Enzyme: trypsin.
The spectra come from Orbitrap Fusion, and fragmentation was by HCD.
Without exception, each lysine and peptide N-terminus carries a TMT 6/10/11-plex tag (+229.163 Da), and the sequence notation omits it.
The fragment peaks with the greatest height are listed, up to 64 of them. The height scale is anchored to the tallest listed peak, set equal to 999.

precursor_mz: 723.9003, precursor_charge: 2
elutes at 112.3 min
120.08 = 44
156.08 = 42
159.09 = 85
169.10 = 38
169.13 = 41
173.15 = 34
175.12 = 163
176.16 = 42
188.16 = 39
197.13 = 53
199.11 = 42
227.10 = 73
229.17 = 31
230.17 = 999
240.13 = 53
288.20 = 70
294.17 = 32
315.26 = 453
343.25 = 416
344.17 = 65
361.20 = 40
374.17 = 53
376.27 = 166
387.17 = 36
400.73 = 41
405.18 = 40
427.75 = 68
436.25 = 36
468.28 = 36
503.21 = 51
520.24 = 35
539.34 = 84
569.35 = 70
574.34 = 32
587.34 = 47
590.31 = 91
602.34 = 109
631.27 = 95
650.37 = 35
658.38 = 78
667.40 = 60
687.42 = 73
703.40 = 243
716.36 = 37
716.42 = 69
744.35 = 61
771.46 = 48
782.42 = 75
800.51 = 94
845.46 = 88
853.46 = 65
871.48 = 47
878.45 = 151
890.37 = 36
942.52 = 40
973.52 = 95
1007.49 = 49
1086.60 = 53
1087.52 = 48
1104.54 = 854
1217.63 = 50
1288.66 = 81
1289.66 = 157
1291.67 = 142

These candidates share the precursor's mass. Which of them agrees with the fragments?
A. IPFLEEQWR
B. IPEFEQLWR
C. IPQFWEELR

The answer is B.

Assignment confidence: 0.99
Fragment assignments:
120.08  F immonium
159.09  W immonium
175.12  y1
199.11  internal PE-CO
227.10  internal PE
230.17  cleaved tag
315.26  a1
343.25  b1
344.17  y2-NH3
361.20  y2
374.17  internal PEF
387.17  internal FEQ-H2O
405.18  internal FEQ
503.21  internal PEFE
569.35  b3
602.34  y4
631.27  internal PEFEQ
716.42  b4
744.35  internal PEFEQL
845.46  b5
878.45  y6
973.52  b6
1007.49  y7
1086.60  b7
1087.52  y8-NH3
1104.54  y8